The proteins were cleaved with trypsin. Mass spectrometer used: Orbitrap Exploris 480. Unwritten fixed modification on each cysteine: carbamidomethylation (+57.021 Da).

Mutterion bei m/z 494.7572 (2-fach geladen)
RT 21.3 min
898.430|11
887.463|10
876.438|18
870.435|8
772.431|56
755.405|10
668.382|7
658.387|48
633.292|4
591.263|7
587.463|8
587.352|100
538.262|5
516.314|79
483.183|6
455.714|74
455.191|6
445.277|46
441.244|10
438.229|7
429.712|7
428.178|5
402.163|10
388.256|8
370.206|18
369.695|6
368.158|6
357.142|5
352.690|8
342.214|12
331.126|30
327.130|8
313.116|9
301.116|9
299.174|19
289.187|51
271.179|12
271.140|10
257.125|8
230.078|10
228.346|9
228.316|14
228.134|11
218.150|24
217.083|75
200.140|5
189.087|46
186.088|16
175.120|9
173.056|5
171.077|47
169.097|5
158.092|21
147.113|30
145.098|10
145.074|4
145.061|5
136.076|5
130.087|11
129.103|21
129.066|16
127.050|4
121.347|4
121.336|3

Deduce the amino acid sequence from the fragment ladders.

Precursor neutral mass is 987.500 Da (m/z 494.7572, charge state 2+).

y series, read from the C-terminus, starting from water plus a proton (19.018):
y1 147.113: +128.095 = K
y2 218.150: +71.037 = A
y3 289.187: +71.037 = A
y4 388.256: +99.069 = V
y5 445.277: +57.021 = G
y6 516.314: +71.037 = A
y7 587.352: +71.038 = A
y8 658.387: +71.035 = A
y9 772.431: +114.044 = N
y10 887.463: +115.032 = D
Gap from the last y ion to MH+: 101.04 = T

The b series goes from the N-terminus, and its starting value is a proton (1.007):
b2 217.083: +216.076 = tentatively D + T, or E + S, order unknown
b3 331.126: +114.043 = N
b4 402.163: +71.037 = A

Peptide: TDNAAAGVAAK | calculated mass: 987.499 Da.

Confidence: 99%
Peaks accounted for: y1 = 147.113 | y2 = 218.150 | y3 = 289.187 | y4 = 388.256 | y5 = 445.277 | y6 = 516.314 | y7 = 587.352 | y8 = 658.387 | y9 = 772.431 | y10 = 887.463 | b2 = 217.083 | b3 = 331.126 | b4 = 402.163 | y1-H2O = 129.103 | y1-NH3 = 130.087 | y2-H2O = 200.140 | y3-H2O = 271.179 | y9-NH3 = 755.405 | y10-NH3 = 870.435 | b3-H2O = 313.116 | b5-H2O = 455.191 | a2 = 189.087 | internal-AG = 129.066 | internal-NA-CO = 158.092 | internal-NA = 186.088 | internal-AGV = 228.134 | internal-DN = 230.078 | internal-NAA = 257.125 | internal-AAAG = 271.140 | internal-AAGV = 299.174 | internal-DNA = 301.116